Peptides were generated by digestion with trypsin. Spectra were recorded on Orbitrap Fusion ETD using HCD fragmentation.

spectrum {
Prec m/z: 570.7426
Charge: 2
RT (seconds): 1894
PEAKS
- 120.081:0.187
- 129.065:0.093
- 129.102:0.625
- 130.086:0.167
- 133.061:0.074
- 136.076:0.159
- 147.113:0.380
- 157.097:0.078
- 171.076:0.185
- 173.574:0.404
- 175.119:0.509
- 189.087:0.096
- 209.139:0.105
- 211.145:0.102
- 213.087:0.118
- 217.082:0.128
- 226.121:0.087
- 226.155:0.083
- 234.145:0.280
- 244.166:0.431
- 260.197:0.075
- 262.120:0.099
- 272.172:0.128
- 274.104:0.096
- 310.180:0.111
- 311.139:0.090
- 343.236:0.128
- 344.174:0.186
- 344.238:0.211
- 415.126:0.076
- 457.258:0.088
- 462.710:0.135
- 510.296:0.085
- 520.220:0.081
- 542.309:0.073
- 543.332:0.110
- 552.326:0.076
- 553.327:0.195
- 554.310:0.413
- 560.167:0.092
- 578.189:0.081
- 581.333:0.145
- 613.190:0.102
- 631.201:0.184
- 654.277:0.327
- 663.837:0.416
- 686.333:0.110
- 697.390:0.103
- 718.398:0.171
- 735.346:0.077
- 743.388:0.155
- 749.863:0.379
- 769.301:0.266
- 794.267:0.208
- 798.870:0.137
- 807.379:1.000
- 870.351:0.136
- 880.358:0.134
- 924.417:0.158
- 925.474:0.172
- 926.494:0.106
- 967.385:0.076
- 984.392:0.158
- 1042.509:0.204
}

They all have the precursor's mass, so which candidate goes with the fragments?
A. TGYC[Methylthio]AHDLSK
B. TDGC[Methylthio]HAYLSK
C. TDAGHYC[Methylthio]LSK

B, sequence TDGC[Methylthio]HAYLSK.

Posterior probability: 99%
Peak annotations: 129.102 [y1-H2O], 130.086 [y1-NH3], 136.076 [immonium Y], 147.113 [y1], 189.087 [a2], 217.082 [b2], 234.145 [y2], 274.104 [b3], 415.126 [internal GC[Methylthio]HA], 462.710 [y8++], 510.296 [y4], 520.220 [y9++], 560.167 [b5], 581.333 [y5], 613.190 [b6-H2O], 631.201 [b6], 718.398 [y6], 794.267 [b7], 924.417 [y8]